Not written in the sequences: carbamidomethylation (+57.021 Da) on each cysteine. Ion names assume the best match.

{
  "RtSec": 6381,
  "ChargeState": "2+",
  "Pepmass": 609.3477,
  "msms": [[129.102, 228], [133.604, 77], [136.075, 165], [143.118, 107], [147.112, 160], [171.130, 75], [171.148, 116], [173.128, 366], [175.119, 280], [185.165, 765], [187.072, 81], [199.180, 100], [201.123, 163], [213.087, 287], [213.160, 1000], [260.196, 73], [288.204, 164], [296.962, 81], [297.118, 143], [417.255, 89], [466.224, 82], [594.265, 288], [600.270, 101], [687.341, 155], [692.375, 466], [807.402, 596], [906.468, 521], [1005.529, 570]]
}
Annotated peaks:
y1 +R: 175.12
y2 +L: 288.20
y6: 692.38
y7 +N[Deamidated]: 807.40
y8 +V: 906.47
y9 +V: 1005.53
b2 +VL: 213.16
a2: 185.17
Rank 1: VLVVN[Deamidated]GAFELR
Confidence: 0.99
Chemical formula: C56H92N14O16
Calculated mass: 1216.6816 Da
Precursor error: -0.6 ppm
Share of listed intensity explained: 60%
Cleavages seen: 6 of 10
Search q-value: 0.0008
Protein: Inosine-5'-monophosphate dehydrogenase (guaB, Q1LND2)
Residues: 181-191
Organism: Cupriavidus metallidurans
Measured neutral mass: 1216.681 Da
Order not shown by the fragments: V1-L2, G6-E9

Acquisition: Derived from Cupriavidus metallidurans CH34. The sample: medium: Tris-buffered mineral salt medium with sodium gluconate. The protein sample was treated with trypsin for digestion. How were the spectra acquired? On Orbitrap Exploris 480, using HCD.